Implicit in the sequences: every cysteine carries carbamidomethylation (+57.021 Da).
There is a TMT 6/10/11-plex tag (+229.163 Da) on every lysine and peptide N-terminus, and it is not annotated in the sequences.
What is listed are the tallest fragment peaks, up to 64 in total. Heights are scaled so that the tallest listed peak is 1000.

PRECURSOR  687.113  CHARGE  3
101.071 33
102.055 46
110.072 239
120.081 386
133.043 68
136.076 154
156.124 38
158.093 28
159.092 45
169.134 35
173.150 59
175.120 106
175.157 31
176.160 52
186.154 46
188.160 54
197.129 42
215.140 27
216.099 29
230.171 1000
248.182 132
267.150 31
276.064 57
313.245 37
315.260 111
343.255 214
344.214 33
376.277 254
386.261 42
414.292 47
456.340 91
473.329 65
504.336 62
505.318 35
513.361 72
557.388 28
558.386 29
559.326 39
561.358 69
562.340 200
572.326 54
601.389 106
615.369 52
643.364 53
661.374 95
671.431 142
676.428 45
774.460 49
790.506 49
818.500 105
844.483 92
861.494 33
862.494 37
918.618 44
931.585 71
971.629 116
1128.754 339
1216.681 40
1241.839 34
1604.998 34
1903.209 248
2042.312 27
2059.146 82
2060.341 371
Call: LLTNFLPLKGQK (99%)
Mods: only the fixed ones
Molecular formula: C89[13C]12H170N19[15N]3O22
Calculated mass: 2058.3174 Da
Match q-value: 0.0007
From protein: GTP-binding protein 10 (GTPBP10, A4D1E9)
Species: Homo sapiens
Neutral mass: 2058.317 Da
Residues the ladder does not order: P7-L8
Marked peaks: imm. Q (101.071); imm. F (120.081); intact tag (230.171); a(1) (315.260); b(1) (343.255); y(1) (376.277); b(2) (456.340); y(2) (504.336); b(3) (557.388); y(3) (561.358); b(4) (671.431); a(5) (790.506); b(5) (818.500); y(4) (918.618); b(6) (931.585); y(6) (1128.754); y(7) (1241.839)

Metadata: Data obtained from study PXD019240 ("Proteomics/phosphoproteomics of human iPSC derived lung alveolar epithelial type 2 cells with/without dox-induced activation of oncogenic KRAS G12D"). The material is from Homo sapiens. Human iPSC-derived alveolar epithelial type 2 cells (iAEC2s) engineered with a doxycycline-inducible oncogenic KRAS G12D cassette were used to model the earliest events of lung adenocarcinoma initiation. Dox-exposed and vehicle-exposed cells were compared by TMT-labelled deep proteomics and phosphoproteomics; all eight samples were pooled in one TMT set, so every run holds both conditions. Sample details: strain: iPSC line with NKX2-1 GFP and SFTPC tdTomato reporters; material: iPSC-derived alveolar epithelial type 2 cells; genotype: doxycycline-inducible KRAS G12D in AAVS1; extract: whole proteome; tmt mix: doxycycline vs vehicle. The proteins were cleaved with trypsin. Acquired on Q Exactive HF-X. Processing: isotope clusters collapsed and converted to charge 1; other peaks left as measured.